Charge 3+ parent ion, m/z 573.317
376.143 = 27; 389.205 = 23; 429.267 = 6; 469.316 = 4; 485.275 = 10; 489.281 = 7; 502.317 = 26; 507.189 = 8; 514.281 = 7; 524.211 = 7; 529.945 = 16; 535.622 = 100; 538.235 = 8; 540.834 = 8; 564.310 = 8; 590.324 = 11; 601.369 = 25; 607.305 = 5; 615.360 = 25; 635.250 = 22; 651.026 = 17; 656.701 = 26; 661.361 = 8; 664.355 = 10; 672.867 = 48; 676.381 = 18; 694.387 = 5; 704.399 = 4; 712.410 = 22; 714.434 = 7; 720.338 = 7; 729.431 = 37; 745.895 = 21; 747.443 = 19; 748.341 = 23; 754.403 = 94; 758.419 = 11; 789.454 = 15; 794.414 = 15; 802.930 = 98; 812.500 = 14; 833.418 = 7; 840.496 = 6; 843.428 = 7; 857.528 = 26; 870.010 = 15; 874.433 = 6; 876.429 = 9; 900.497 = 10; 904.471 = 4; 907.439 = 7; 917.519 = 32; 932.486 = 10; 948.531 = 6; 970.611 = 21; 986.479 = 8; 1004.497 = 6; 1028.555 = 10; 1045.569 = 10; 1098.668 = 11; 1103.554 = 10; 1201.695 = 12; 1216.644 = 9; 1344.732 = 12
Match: IPYDMQLKQVLANGK - 0.99
Molecular formula: C77H128N20O22S
Explained intensity: 58%
Bond coverage: 10 of 14
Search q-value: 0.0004
From protein: Cytochrome f (petA, P56771)
Measured neutral mass: 1716.929 Da
Order not shown by the fragments: L11-K15
Peaks accounted for: 429.267: y8^2+; 469.316: internal LKQV; 485.275: y5-17; 535.622: y14^3+; 601.369: y6; 615.360: y11^2+; 635.250: internal PYDMQ; 664.355: y12-17^2+; 672.867: y12^2+; 712.410: y7-17; 720.338: a6; 729.431: y7; 745.895: y13-17^2+; 748.341: b6; 754.403: y13^2+; 794.414: y14-17^2+; 802.930: y14^2+; 840.496: y8-17; 857.528: y8; 970.611: y9; 1098.668: y10; 1216.644: b10; 1344.732: y12

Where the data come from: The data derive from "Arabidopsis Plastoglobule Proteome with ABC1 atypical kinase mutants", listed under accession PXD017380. Derived from Arabidopsis thaliana. Sample details: strain: Col-0; time: 2.5 weeks growth; medium: soil, 16 hour photoperiod. Proteins were proteolysed with trypsin. The mass spectrometer used for acquisition was Q Exactive.